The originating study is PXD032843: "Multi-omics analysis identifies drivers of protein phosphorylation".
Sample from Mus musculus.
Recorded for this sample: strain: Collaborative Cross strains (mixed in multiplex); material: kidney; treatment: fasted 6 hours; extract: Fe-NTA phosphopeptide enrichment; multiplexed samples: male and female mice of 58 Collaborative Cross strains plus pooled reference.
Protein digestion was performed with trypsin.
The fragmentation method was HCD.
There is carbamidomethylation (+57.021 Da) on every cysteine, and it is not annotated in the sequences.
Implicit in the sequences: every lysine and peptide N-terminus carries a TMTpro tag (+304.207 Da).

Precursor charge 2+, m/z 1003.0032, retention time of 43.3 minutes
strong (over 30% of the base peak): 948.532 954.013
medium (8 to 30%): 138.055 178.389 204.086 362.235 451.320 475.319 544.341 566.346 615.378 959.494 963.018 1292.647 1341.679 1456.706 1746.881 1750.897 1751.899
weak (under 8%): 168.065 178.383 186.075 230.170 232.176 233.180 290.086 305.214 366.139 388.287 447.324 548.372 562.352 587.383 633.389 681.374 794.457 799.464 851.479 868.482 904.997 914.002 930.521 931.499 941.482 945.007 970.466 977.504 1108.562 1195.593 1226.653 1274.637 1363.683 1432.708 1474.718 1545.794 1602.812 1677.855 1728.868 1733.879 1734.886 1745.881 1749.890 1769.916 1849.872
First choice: GLS[+79.9663]APSCPGLDDK
Match probability: 98%
Chemical formula: C70[13C]14H140N17[15N]4O30PS | Calculated monoisotopic mass: 2003.9884 Da | Intensity explained: 63% | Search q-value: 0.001 | From protein: Perilipin-1 (Plin1, Q8CGN5) | Location: 458-470 | Order not shown by the fragments: none
Peak assignments: intact tag (305.214); b1 (362.235); a2 (447.324); y1 (451.320); b2 (475.319); b3-H3PO4 (544.341); y2 (566.346); b4-H3PO4 (615.378); y3 (681.374); y4 (794.457); b6-H3PO4 (799.464); y5 (851.479); y6-H2O (930.521); y6-NH3 (931.499); y6 (948.532); prec-H3PO4++ (954.013); b7-H3PO4 (959.494); y7 (1108.562); y8 (1195.593); b10-H3PO4 (1226.653); y9-H2O (1274.637); y9 (1292.647); b11-H3PO4 (1341.679); y10 (1363.683); y11-H3PO4 (1432.708); b12-H3PO4 (1456.706); y12-H3PO4 (1545.794)